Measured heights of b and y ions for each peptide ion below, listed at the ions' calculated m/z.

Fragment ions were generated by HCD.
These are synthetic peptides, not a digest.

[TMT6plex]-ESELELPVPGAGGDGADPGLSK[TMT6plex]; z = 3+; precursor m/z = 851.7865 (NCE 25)
365.737 160 y5^2
376.276 80 y1
463.308 80 y2
714.370 999 y14^2
730.466 480 y5
812.431 80 y16^2
817.414 200 b5
845.493 160 y6
930.498 400 b6
973.552 80 y8
1027.551 40 b7
1126.619 719 b8
1202.621 80 y11
1427.733 120 y14

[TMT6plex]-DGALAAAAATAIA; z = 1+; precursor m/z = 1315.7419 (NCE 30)
345.197 150 b1
402.219 50 b2
473.256 280 b3
586.340 470 b4
657.377 759 b5
728.414 859 b6
799.451 999 b7
870.488 989 b8
941.525 769 b9
1042.573 450 b10
1113.610 320 b11
1226.694 340 b12

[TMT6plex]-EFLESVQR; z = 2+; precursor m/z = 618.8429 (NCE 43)
175.119 999 y1
303.178 140 y2
359.213 659 b1
402.246 70 y3
489.278 420 y4
506.281 629 b2
618.321 90 y5
619.365 599 b3
731.405 80 y6
748.408 490 b4
835.440 340 b5
878.473 160 y7
934.508 30 b6

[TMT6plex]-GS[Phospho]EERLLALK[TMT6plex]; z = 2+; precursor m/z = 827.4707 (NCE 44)
287.192 430 b1
376.276 999 y1
454.190 30 b2
471.837 170 y6^2
489.360 450 y2
536.358 180 y7^2
560.397 470 y3
600.879 30 y8^2
673.481 270 y4
786.565 210 y5
942.666 60 y6
1071.709 50 y7

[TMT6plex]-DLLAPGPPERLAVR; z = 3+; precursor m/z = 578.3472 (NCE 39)
175.119 779 y1
274.187 30 y2
307.708 130 y5^2
345.197 440 b1
420.756 30 y7^2
458.281 649 b2
469.283 160 y8^2
497.793 40 y9^2
546.320 490 y10^2
571.365 969 b3
581.838 260 y11^2
614.410 120 y5
638.367 250 b10^2
642.402 999 b4
694.922 659 y13^2
730.427 330 b12^2
739.455 40 b5
779.961 200 b13^2
796.477 370 b6
840.505 30 y7
937.558 20 y8
994.579 20 y9
1091.632 70 y10
1162.669 20 y11

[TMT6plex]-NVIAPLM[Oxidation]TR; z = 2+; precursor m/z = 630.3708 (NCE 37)
175.119 370 y1
276.167 140 y2
317.173 30 y5^2
344.213 579 b1
443.282 589 b2
556.366 589 b3
627.403 999 b4
633.339 40 y5
704.376 40 y6
724.456 50 b5
817.460 50 y7
837.540 180 b6
916.528 20 y8
984.575 10 b7
1085.623 10 b8

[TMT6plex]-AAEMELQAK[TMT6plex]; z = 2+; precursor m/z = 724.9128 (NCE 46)
301.207 709 b1
372.244 480 b2
376.276 290 y1
447.313 250 y2
501.287 999 b3
575.371 120 y3
632.328 410 b4
688.456 80 y4
761.370 599 b5
817.498 20 y5
874.454 110 b6
948.539 20 y6
1002.513 50 b7

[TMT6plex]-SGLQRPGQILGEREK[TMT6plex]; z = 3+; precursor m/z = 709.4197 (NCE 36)
317.202 269 b1
331.213 538 y3^2
374.224 115 b2
376.276 960 y1
386.237 768 b5^2
424.245 77 y5^2
463.274 115 b7^2
480.787 77 y6^2
487.308 384 b3
505.318 384 y2
527.304 192 b8^2
537.329 38 y7^2
583.846 154 b9^2
615.366 346 b4
640.388 192 b10^2
661.419 307 y3
668.899 77 b11^2
678.396 999 y10^2
733.420 269 b12^2
756.446 154 y11^2
771.467 269 b5
790.462 269 y4
811.470 384 b13^2
820.476 154 y12^2
847.484 230 y5
875.992 307 b14^2
905.528 346 y14^2
960.568 154 y6
1053.600 77 b8
1073.652 77 y7
1355.784 500 y10
1465.832 154 b12

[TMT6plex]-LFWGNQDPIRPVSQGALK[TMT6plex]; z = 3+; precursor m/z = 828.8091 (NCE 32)
343.254 120 b1
376.276 60 y1
489.360 20 y2
490.323 80 b2
514.819 10 y8^2
592.869 10 y9^2
617.418 30 y4
676.402 50 b3
697.938 999 y11^2
728.899 50 b10^2
733.423 20 b4
755.451 10 y12^2
832.509 30 y6
847.466 10 b5
876.502 20 y14^2
905.013 80 y15^2
975.525 20 b6
998.052 90 y16^2
998.534 90 b16^2
1028.630 90 y8
1055.076 20 b17^2
1071.587 120 y17^2
1090.552 470 b7
1300.689 10 b9
1394.868 20 y11

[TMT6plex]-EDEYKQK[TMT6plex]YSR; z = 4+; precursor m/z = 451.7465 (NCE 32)
175.119 60 y1
262.151 30 y2
346.880 90 y6^3
359.213 40 b1
391.740 250 y4^2
401.235 200 y7^3
425.214 70 y3
444.249 100 y8^3
455.769 999 y5^2
460.591 30 b7^3
474.240 350 b2
511.753 40 b6^2
519.817 390 y6^2
543.956 10 b9^3
601.348 70 y7^2
603.282 450 b3
723.383 10 y9^2
766.346 130 b4
894.441 20 b5